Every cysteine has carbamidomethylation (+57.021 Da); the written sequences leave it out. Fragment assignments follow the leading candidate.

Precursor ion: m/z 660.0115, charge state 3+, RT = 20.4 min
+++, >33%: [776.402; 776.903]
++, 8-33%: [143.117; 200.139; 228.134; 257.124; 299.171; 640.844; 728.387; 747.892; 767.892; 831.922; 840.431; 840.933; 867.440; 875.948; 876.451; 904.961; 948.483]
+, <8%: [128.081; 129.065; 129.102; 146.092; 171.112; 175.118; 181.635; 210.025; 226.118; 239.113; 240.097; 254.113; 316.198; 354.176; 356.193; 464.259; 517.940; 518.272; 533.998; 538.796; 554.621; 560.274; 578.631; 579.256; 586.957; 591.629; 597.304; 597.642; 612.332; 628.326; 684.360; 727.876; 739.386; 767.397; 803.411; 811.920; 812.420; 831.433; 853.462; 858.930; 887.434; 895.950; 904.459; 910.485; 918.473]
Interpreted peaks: none
Likeliest peptide: no reliable match
Precursor neutral mass: 1977.013 Da

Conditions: Organism: Mus musculus. Conditions of this sample: material: keratinocytes; genotype: Cre-inducible TurboID-MAP3K1 transgenic. Proteolysis was carried out with trypsin. The measurements used Orbitrap Eclipse as the mass spectrometer and HCD for fragmentation.